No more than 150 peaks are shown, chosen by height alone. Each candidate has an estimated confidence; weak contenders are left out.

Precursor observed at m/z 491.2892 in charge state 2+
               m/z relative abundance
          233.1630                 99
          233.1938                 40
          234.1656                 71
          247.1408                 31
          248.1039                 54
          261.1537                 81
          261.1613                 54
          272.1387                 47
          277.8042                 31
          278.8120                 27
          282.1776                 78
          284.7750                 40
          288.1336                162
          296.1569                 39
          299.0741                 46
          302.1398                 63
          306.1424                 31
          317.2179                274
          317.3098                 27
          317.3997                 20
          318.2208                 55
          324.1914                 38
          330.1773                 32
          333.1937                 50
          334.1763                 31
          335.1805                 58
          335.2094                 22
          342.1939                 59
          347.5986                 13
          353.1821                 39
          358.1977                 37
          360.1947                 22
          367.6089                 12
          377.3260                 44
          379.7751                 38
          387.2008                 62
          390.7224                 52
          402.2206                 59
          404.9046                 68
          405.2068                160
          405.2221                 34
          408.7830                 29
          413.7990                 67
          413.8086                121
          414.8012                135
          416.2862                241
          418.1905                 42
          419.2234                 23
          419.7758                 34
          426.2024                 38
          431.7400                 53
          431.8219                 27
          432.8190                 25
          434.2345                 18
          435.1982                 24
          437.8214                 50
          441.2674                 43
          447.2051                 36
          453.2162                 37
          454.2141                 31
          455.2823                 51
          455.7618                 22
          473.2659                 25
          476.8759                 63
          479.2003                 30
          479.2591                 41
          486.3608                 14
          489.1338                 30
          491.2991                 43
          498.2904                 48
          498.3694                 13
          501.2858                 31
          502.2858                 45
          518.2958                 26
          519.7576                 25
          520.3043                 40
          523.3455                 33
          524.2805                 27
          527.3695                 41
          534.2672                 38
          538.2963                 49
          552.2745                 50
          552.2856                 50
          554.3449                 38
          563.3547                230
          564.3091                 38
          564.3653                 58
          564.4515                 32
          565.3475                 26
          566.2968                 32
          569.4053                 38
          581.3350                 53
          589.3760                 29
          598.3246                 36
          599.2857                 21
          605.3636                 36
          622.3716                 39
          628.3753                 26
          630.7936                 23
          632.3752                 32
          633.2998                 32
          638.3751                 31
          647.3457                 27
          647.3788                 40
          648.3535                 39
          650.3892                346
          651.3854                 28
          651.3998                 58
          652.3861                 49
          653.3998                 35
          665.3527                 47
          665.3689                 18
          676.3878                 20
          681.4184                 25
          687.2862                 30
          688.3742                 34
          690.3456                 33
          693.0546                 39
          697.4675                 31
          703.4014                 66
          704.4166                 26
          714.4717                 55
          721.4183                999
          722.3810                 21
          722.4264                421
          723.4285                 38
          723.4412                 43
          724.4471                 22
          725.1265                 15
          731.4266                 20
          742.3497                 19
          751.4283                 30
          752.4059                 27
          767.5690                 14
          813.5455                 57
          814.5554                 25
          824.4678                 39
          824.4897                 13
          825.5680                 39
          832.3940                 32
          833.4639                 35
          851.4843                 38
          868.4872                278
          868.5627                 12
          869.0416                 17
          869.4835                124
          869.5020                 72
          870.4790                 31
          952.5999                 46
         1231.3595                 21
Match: LAFFSVGLK
Est. probability: 65%
Alternatives: LFAFSVGLK 30%
The peaks leave doubt about the order of one residue pair.
Assignments, taking the likeliest candidate: 317.2179: y3 | 318.2208: y3 isotope | 390.7224: y7-NH3++ | 416.2862: y4 | 479.2591: b4 | 566.2968: b5 | 632.3752: y6-H2O | 647.3457: b6-H2O | 650.3892: y6 | 665.3527: b6 | 722.3810: b7 | 868.4872: y8 | 869.4835: y8 isotope | 870.4790: y8 2nd isotope

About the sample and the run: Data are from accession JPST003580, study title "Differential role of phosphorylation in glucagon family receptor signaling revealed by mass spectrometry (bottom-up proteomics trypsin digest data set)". The sample was taken from Homo sapiens. The sample: strain: FreeStyle 293-F; material: cells; treatment: vehicle (DMSO); time: 10 min. Proteins were cut into peptides with trypsin.